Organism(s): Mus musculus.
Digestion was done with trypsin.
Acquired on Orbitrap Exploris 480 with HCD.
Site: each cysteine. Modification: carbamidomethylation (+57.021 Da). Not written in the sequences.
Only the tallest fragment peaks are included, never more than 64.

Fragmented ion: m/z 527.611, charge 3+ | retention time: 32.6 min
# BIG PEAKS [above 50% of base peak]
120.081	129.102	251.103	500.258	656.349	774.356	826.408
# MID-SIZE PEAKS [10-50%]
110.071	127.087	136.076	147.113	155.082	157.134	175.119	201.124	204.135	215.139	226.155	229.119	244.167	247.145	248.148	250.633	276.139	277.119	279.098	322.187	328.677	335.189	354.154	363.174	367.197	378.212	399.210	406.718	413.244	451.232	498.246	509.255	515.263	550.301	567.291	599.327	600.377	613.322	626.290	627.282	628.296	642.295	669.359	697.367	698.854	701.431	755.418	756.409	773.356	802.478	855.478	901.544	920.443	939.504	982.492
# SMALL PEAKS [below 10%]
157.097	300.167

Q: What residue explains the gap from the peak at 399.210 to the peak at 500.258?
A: Difference 101.048, in line with threonine (T) (residue mass 101.048).

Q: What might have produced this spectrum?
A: AIHEVFEVGVTSHR
Certainty: 0.99
Also possible: none found

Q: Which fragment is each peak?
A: immonium H 110.071 | immonium F 120.081 | internal-VG-CO 129.102 | internal-VG 157.097 | a2 157.134 | y1 175.119 | internal-VT 201.124 | internal-EV 229.119 | internal-VF 247.145 | y4 2+ 250.633 | internal-FE 277.119 | y5 2+ 300.167 | b3 322.187 | y6 2+ 328.677 | y7 2+ 378.212 | y3 399.210 | b4 451.232 | y4 500.258 | b5 550.301 | y5 599.327 | y6 656.349 | b6 697.367 | y12 2+ 698.854 | y7 755.418 | b7 826.408 | b9 982.492

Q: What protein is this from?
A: Ras-related GTP-binding protein C (Rragc, Q99K70), residues 361 to 374.

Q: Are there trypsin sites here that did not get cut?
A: No missed cleavages.